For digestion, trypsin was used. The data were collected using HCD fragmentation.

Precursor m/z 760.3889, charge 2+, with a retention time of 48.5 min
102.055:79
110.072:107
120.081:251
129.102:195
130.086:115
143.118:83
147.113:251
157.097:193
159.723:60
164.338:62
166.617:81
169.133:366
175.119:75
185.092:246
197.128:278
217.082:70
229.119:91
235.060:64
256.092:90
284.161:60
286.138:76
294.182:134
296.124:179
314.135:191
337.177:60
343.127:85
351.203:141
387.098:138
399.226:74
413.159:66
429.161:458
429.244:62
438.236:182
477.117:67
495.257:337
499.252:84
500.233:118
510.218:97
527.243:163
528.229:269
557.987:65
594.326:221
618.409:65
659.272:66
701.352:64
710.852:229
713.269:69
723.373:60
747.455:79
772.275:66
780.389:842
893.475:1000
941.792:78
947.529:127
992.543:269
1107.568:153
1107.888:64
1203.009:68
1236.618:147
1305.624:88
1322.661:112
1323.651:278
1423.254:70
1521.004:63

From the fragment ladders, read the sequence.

Precursor: m/z 760.3889; charge: 2+; neutral mass: 1518.763 Da.

Here is the y series, read from the C-terminus and starting from water plus a proton (19.018):
y1 147.113: +128.095 = K
y2 294.182: +147.069 = F
y3 351.203: +57.021 = G
y4 438.236: +87.033 = S
y5 495.257: +57.021 = G
y6 594.326: +99.069 = V
y7 723.373: +129.047 = E
y8 780.389: +57.016 = G
y9 893.475: +113.086 = L/I
y10 992.543: +99.068 = V
y11 1107.568: +115.025 = tentatively D
y12 1236.618: +129.050 = E
y13 1323.651: +87.033 = S
Step from the final y ion to the whole peptide (MH+): 196.12 = a gap consistent with P + V

Reading from the N-terminal end, the b series starts at a proton (1.007):
b2 197.128: +196.121 = a gap consistent with P + V
b3 284.161: +87.033 = S
b5 528.229: +244.068 = a gap consistent with D + E

Reading, N- to C-terminus: [gap 196.121]SE[gap 115.025]VLGEVGSGFK (unresolved stretches are given as masses). Mass does not tell L from I, so L stands for either.

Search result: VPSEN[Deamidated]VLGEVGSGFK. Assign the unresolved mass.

196.121 = VP (calculated 196.121)
115.025 = N[Deamidated] (calculated 115.027)
Whole peptide: calculated 1518.757 Da, measured 1518.763.

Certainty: 99%
Peak assignments: 147.113 y1, 294.182 y2, 351.203 y3, 438.236 y4, 495.257 y5, 594.326 y6, 723.373 y7, 780.389 y8, 893.475 y9, 992.543 y10, 1107.568 y11, 1236.618 y12, 1323.651 y13, 710.852 y14++, 197.128 b2, 284.161 b3, 528.229 b5, 129.102 y1-H2O, 130.086 y1-NH3, 1305.624 y13-H2O, 510.218 b5-H2O, 169.133 a2, 500.233 a5, 157.097 VG internal, 185.092 PS internal, 217.082 SE internal, 229.119 EV internal, 286.138 GEV internal, 296.124 PSE-H2O internal, 314.135 PSE internal, 399.226 VLGE internal, 429.161 PSEN[Deamidated] internal, 102.055 immonium E, 120.081 immonium F